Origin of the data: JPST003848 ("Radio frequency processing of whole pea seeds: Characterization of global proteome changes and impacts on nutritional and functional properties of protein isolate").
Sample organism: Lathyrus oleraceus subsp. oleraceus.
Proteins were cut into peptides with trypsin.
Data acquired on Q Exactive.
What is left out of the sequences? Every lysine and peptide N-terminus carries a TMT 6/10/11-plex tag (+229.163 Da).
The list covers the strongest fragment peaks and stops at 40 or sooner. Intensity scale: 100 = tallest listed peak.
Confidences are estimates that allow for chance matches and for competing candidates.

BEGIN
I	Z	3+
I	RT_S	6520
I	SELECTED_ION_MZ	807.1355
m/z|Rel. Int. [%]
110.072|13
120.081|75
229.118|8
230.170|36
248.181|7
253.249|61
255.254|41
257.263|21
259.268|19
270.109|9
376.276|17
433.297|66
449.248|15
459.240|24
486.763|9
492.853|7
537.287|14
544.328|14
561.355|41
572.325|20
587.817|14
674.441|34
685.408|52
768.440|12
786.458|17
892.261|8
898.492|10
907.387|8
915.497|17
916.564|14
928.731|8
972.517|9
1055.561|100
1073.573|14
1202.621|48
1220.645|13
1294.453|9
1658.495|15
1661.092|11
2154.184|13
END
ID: NDLLTEGTFALVEILQGK - 99%
PTMs: only the fixed ones
Precursor mass error: +2.9 ppm
Share of listed intensity explained: 67%
Bonds covered: 13 of 17
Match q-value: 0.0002
Protein: Neutral ceramidase (KIW84_054616, A0A9D4WTK1)
Residues: 689-706
Residues the ladder does not order: N1-D2, A10-V12, E13-I14
Peaks accounted for: 1055.561 -> b8-H2O, 120.081 -> imm F, 433.297 -> y2, 685.408 -> b4, 1202.621 -> b9-H2O, 561.355 -> y3, 230.170 -> intact tag, 674.441 -> y4, 459.240 -> b2, 572.325 -> b3, 915.497 -> b6, 376.276 -> y1, 786.458 -> b5, 1073.573 -> b8, 916.564 -> y6, 544.328 -> a3, 1220.645 -> b9, 768.440 -> b5-H2O, 972.517 -> b7, 229.118 -> internal-DL